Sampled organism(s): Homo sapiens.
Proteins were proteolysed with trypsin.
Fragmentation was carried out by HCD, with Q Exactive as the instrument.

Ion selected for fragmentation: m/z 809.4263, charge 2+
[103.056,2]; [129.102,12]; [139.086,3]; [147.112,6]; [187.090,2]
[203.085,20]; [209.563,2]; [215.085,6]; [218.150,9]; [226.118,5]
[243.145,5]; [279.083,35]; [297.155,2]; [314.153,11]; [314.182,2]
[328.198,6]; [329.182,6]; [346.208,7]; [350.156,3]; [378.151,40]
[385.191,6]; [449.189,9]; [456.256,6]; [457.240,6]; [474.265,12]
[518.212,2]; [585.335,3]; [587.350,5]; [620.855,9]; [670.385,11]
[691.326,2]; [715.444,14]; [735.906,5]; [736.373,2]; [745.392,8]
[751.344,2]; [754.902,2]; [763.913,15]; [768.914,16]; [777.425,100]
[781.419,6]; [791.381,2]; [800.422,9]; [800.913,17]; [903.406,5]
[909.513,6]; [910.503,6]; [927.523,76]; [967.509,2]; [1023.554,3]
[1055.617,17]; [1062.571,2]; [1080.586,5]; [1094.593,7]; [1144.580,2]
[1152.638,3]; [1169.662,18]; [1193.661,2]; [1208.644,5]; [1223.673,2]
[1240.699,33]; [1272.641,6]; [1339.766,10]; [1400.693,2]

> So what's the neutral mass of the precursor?
Subtract 1.00728 from the m/z and multiply the result by 2: 1616.838 Da.

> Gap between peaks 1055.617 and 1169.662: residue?
Here the gap is 114.045, a match for asparagine (N) with its residue mass of 114.043.

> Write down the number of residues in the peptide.
Number of residues: 14.

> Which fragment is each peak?
y1 +K 147.112, y2 +A 218.150, y3 +Q 346.208, y4 +Q 474.265, y5 +I 587.350, y6 +K 715.444, y8 +PD 927.523, y9 +K 1055.617, y10 +N 1169.662, y10²⁺ 585.335, y11 +A 1240.699, y11²⁺ 620.855, y12 +V 1339.766, y12²⁺ 670.385, y13²⁺ +M 735.906, b2 +M[Oxidation]M 279.083, b3 +V 378.151, b4 +A 449.189, b6 +NK 691.326, b8 +PD 903.406, b10 +KI 1144.580, b11 +Q 1272.641, b12 +Q 1400.693, b13²⁺ +A 736.373, y1-H2O 129.102, y3-H2O 328.198, y3-NH3 329.182, y4-H2O 456.256, y4-NH3 457.240, y8-H2O 909.513, y8-NH3 910.503, y10-NH3 1152.638, y11-NH3 1223.673, b2-CH4SO 215.085, b3-CH4SO 314.153, b4-CH4SO 385.191, b10-CH4SO 1080.586, b11-CH4SO 1208.644, a3 350.156, parent-CH4SO²⁺ 777.425, parent-H2O²⁺ 800.422, parent-NH3²⁺ 800.913, int NK 243.145, int ANK 314.182

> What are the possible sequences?
#1 M[Oxidation]MVANKPDKIQQAK (confidence 85%)
#2 MM[Oxidation]VANKPDKIQQAK (confidence 15%)
Same sequence; the site is what is uncertain.

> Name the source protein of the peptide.
Sorting nexin-2 (SNX2, O60749), residues 434 to 447.

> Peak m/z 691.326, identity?
It is b6 at m/z 691.326: the first 6 residues (MMVANK), charge 1+.

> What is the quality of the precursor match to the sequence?
The deviation from the calculated m/z of 809.4262 is +0.1 ppm.

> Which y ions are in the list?
y1, y2, y3, y4, y5, y6, y8, y9, y10, y11, y12 and y13.